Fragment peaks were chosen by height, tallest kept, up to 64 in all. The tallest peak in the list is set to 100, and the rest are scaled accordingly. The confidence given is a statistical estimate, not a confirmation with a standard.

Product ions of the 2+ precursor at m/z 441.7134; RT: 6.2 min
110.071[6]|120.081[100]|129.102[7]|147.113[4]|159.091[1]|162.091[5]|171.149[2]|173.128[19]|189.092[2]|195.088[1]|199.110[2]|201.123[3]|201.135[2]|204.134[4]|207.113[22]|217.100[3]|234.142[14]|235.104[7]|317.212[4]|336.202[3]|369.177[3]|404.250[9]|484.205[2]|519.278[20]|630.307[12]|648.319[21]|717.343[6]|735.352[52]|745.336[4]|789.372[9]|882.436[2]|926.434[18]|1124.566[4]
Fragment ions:
- y1 +K, 147.11
- y2 +S, 234.14
- y4 +GI, 404.25
- y5 +N[Deamidated], 519.28
- y6 +E, 648.32
- y7 +S, 735.35
- y1-H2O, 129.10
- y6-H2O, 630.31
- y7-H2O, 717.34
- a2, 207.11
- int. IS-CO, 173.13
- int. IS, 201.12
- immonium F, 120.08
Putative peptide: FSEN[Deamidated]GISK, almost certain
Formula: C38H59N9O15
Monoisotopic mass: 881.4131 Da
Intensity explained: 78%
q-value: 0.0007
Order not fixed by the main ion series: G5-I6

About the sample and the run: Digestion enzyme: trypsin.